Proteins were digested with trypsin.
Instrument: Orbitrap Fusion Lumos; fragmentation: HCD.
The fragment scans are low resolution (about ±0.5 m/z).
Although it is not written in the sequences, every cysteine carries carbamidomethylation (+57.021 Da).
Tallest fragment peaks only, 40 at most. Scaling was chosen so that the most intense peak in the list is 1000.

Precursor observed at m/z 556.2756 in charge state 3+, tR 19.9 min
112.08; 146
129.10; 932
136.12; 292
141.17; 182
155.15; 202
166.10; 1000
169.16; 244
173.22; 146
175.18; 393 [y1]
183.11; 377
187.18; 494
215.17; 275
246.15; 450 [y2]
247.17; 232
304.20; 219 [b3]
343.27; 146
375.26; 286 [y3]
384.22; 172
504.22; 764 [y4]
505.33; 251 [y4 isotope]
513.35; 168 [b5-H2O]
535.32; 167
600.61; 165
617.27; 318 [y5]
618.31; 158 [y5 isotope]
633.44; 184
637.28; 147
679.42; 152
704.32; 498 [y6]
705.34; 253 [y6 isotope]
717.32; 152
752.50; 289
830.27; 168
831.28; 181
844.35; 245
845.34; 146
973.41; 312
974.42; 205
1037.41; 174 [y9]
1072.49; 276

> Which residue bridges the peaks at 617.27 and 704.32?
Subtraction gives 87.05, which matches the residue mass of serine (S) (87.03).

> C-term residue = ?
Arginine, written R.

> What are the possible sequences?
VM(+15.99)GVKVEGM(+15.99)SLEEAR
Chance of being right: 0.99

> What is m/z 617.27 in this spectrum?
Peak at m/z 617.27, assigned y5: the last 5 residues (LEEAR), charge 1+.